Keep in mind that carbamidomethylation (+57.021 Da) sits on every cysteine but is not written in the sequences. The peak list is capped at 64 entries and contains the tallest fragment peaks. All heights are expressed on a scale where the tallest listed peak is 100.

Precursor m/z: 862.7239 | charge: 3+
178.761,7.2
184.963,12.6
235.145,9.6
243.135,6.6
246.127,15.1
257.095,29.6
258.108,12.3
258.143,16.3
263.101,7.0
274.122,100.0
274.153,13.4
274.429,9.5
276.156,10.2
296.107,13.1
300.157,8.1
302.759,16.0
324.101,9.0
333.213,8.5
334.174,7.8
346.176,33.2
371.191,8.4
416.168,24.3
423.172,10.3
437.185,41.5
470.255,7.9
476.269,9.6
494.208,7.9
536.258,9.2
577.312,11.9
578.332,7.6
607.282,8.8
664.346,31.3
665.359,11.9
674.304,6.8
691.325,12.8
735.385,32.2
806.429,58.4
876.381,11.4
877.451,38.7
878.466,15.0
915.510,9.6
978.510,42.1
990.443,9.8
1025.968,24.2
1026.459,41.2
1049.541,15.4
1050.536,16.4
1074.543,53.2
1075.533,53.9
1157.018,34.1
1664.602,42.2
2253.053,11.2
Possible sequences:
1) LCYVALDFEQEMATAAASTSLEK + a potassium ion in place of a proton (+37.956 Da) (site open) 0.90
Annotated peaks: 243.135 -> LE internal, 246.127 -> a2, 258.108 -> EQ internal, 258.143 -> y2-H2O, 263.101 -> DF internal, 274.122 -> b2, 276.156 -> y2, 296.107 -> CY-CO internal, 300.157 -> ALD internal, 324.101 -> CY internal, 334.174 -> YVA internal, 423.172 -> CYV internal, 437.185 -> b3, 476.269 -> y4, 494.208 -> CYVA internal, 536.258 -> b4, 577.312 -> y5, 607.282 -> b5, 664.346 -> y6, 674.304 -> y13^2, 735.385 -> y7, 806.429 -> y8, 876.381 -> y16^2, 877.451 -> y9, 978.510 -> y10, 990.443 -> y18^2, 1025.968 -> y19^2, 1049.541 -> y11, 1050.536 -> y11 13C, 1157.018 -> y21^2

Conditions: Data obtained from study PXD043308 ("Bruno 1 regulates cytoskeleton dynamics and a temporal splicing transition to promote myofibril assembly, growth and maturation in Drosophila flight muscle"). Source species: Drosophila melanogaster. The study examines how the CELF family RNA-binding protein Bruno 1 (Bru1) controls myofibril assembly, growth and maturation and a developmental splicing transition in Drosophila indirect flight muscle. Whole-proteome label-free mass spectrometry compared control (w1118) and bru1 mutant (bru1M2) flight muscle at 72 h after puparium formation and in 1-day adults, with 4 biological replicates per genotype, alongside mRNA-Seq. Sample conditions: material: flight muscle. The digesting enzyme was trypsin. The peptide ions were fragmented by HCD; the mass spectrometer was Q Exactive HF.